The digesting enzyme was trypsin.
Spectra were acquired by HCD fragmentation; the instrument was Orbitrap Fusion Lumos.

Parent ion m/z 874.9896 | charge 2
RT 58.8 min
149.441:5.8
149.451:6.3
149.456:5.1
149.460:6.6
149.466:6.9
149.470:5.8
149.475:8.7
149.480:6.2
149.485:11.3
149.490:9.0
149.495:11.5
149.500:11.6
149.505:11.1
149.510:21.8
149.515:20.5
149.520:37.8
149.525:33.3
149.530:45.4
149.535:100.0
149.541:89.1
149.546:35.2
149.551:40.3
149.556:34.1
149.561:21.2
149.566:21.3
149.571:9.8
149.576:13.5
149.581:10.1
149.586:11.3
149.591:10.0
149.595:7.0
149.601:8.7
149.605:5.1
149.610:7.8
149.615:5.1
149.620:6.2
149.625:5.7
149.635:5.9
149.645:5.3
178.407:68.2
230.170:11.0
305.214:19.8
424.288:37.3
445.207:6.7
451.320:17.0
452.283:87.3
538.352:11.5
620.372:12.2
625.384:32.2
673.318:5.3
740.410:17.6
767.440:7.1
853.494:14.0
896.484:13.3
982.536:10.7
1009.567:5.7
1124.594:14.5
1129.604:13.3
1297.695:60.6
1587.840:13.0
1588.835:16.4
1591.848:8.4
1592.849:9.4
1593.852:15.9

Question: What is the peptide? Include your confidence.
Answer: (tmtpro)-FPAFELDSSK(tmtpro)
Est. probability: 0.99

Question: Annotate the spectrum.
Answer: {"305.21": "whole tag", "424.29": "a1", "445.21": "internal PAFE", "451.32": "y1", "452.28": "b1", "538.35": "y2", "620.37": "b3", "625.38": "y3", "673.32": "internal PAFELD", "740.41": "y4", "767.44": "b4", "853.49": "y5", "896.48": "b5", "982.54": "y6", "1009.57": "b6", "1124.59": "b7", "1129.60": "y7", "1297.70": "y9"}

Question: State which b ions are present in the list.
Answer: b1, b3, b4, b5, b6 and b7.

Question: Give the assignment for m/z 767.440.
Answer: m/z 767.440 corresponds to b4, i.e. the first 4 residues (FPAF), charge 1+.